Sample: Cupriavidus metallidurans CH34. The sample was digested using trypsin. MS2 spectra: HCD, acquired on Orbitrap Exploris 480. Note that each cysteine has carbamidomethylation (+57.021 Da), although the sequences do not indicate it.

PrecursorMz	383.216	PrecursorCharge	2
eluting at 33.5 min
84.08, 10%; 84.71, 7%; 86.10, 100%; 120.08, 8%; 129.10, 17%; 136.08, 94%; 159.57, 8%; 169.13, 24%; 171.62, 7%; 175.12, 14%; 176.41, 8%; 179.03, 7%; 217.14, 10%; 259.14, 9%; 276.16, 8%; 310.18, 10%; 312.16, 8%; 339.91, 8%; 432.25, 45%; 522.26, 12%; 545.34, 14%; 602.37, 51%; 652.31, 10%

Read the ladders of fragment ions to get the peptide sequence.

The precursor, m/z 383.216 with charge state 2+, has neutral mass 764.417 Da.

Stepping through the y ions from the C-terminus, beginning from water plus a proton (19.018):
y1 175.12: +156.10 = R
y2 276.16: +101.04 = T
y 432.25: +156.09 = a gap that may be R, or G + V (this step gives no order)
y 545.34: +113.09 = L/I
y 602.37: +57.03 = G
Remaining mass between the last y ion and MH+: 163.05 = Y

From these steps alone: YGL[156.09]TR. L = Leu or Ile.

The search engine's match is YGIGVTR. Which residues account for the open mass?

GV accounts for the 156.09 gap (calc. 156.090).
Calculated mass 764.418 Da; observed 764.417 Da.

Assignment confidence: 99%
Peak annotations: 86.10 (immonium L/I), 136.08 (immonium Y), 175.12 (y1), 259.14 (y2-NH3), 276.16 (y2), 432.25 (y4), 545.34 (y5), 602.37 (y6)